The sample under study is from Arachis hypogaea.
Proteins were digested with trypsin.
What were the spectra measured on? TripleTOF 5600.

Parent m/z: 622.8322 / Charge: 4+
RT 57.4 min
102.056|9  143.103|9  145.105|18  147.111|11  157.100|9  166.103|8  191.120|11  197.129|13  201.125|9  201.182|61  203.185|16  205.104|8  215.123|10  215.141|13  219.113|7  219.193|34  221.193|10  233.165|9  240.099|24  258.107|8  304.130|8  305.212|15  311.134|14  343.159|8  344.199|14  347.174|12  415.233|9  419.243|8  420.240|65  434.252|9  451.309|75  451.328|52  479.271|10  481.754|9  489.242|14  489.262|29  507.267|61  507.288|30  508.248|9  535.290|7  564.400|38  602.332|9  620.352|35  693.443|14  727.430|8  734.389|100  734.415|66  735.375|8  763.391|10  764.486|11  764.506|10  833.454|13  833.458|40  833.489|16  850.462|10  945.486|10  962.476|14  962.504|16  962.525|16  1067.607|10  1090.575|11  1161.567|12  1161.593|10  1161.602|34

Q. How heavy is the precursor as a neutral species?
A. In daltons, 2487.300, from (m/z − 1.00728) × 4.

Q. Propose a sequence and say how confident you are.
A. [iTRAQ8plex]-DSINVEQAFLTMAAEIK[iTRAQ8plex] [confident]

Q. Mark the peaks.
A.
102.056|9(E immonium)  143.103|9(?)  145.105|18(?)  147.111|11(?)  157.100|9(?)  166.103|8(?)  191.120|11(?)  197.129|13(?)  201.125|9(?)  201.182|61(?)  203.185|16(?)  205.104|8(?)  215.123|10(?)  215.141|13(?)  219.113|7(int(AF))  219.193|34(?)  221.193|10(?)  233.165|9(?)  240.099|24(int(EQ-H2O))  258.107|8(int(EQ))  304.130|8(int(TMA))  305.212|15(tag ion)  311.134|14(?)  343.159|8(int(NVE))  344.199|14(?)  347.174|12(?)  415.233|9(?)  419.243|8(?)  420.240|65(b1+)  434.252|9(?)  451.309|75(y1+)  451.328|52(?)  479.271|10(a2+)  481.754|9(?)  489.242|14(?)  489.262|29(b2-H2O+)  507.267|61(b2+)  507.288|30(?)  508.248|9(?)  535.290|7(?)  564.400|38(y2+)  602.332|9(?)  620.352|35(b3+)  693.443|14(y3+)  727.430|8(?)  734.389|100(b4+)  734.415|66(?)  735.375|8(?)  763.391|10(?)  764.486|11(y4+)  764.506|10(?)  833.454|13(?)  833.458|40(b5+)  833.489|16(?)  850.462|10(?)  945.486|10(b6-NH3+)  962.476|14(?)  962.504|16(b6+)  962.525|16(?)  1067.607|10(y7+)  1090.575|11(b7+)  1161.567|12(?)  1161.593|10(?)  1161.602|34(b8+)